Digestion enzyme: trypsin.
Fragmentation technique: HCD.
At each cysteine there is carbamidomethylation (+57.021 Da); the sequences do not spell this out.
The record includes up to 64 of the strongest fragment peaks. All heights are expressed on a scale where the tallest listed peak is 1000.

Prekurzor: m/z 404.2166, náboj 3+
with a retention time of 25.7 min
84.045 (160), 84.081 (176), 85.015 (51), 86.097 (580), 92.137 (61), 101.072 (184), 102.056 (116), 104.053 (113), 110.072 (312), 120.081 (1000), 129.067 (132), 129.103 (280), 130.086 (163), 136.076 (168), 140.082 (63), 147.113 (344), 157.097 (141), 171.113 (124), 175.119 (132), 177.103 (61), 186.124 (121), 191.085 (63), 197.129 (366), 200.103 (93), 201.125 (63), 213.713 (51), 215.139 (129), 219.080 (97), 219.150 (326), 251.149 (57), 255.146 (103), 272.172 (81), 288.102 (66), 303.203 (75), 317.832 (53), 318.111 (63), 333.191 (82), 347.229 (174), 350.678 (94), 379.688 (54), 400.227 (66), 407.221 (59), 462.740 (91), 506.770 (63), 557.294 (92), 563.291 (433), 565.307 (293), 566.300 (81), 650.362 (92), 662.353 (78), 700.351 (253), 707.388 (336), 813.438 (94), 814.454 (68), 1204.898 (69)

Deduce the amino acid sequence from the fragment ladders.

With m/z 404.2166 and charge 3+, the precursor has a neutral mass of 1209.628 Da.

y series | from C-terminus | start H2O + H+ (19.018):
y1 175.119: +156.101 = R
y2 272.172: +97.053 = P
y3 400.227: +128.055 = Q
y4 563.291: +163.064 = Y
y5 700.351: +137.060 = H
y6 813.438: +113.087 = L/I
Difference between MH+ and the last y ion: 397.20 = a gap (residues unknown)

Sequence with mass gaps: [gap 397.20]LHYQPR. L stands for leucine or isoleucine, which have the same mass.

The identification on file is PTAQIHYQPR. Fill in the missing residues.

The gap of 397.20 is PTAQ, calculated 397.196.
The whole peptide comes to 1209.625 Da, against 1209.628 measured.

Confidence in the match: 99%
Fragment annotation: {"immonium L/I": 86.10, "y4": 563.29, "immonium H": 110.07, "y5": 700.35, "immonium Q": 101.07, "immonium Y": 136.08, "immonium Q-NH3": 84.05, "y1": 175.12, "a2": 171.11, "y2-NH3": 255.15, "y5++": 350.68, "y6": 813.44, "y9++": 557.29, "y7-NH3++": 462.74, "y2": 272.17, "y3": 400.23, "y8++": 506.77, "y6++": 407.22}